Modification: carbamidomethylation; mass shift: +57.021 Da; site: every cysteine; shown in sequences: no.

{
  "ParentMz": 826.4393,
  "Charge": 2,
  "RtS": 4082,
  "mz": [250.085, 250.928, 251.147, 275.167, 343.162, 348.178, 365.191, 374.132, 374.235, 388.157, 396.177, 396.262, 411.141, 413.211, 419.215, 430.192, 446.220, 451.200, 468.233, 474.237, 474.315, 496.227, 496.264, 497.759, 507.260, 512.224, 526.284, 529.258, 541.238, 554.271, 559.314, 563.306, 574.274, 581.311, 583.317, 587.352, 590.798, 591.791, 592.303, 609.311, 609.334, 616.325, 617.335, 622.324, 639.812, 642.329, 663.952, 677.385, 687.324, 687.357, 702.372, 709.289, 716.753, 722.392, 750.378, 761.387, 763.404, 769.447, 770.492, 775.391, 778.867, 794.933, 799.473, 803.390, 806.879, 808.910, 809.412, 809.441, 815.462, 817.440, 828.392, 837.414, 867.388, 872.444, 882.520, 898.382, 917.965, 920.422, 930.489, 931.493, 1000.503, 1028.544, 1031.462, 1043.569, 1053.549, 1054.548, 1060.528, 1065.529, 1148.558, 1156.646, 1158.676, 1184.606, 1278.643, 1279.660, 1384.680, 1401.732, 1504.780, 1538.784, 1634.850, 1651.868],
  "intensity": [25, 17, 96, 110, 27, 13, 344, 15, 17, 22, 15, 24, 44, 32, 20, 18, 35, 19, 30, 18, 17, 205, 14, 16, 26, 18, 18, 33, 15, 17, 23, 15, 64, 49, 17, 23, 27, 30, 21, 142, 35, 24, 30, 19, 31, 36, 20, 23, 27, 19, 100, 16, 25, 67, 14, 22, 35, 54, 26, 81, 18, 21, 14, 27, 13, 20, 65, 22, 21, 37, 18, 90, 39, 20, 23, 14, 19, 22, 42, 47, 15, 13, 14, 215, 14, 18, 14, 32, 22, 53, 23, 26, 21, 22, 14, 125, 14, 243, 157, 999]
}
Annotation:
y2 +QK: 275.167
y3 +V: 374.235
y5 +NV: 587.352
y6 +D: 702.372
y7 +L: 815.462
y8 +D: 930.489
y9 +I: 1043.569
y10 +I: 1156.646
y12 +NM: 1401.732
y13 +H: 1538.784
b2 +LH: 251.147
b3 +N: 365.191
b4 +M: 496.227
b5 +I: 609.311
b6 +I: 722.392
b7 +D: 837.414
b7²⁺: 419.215
b9 +LD: 1065.529
b11 +NV: 1278.643
b11²⁺: 639.812
y12-NH3: 1384.680
y13-NH3²⁺: 761.387
a4: 468.233
p-H2O²⁺: 817.440
p: 1651.868
y8+i: 931.493
Putative peptide: LHNMIIDLDNVVQK
Estimated confidence: high
Chemical formula: C72H122N20O22S
Matched intensity: 62%
Bond coverage: 11 of 13
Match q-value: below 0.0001
Source protein: MICOS complex subunit MIC60 (IMMT, F1MXX0)
Protein positions: 320-333
Protein's organism: Bos taurus
Precursor neutral mass: 1650.864 Da
Residues the ladder does not order: N10-V11, Q13-K14

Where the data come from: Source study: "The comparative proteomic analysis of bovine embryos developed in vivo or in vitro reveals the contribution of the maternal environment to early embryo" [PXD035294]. organism=Bos taurus. Conditions of this sample: material: pool of 4 embryos; time: 4-6 cell stage. Enzyme used for proteolysis: trypsin. Data acquired on timsTOF.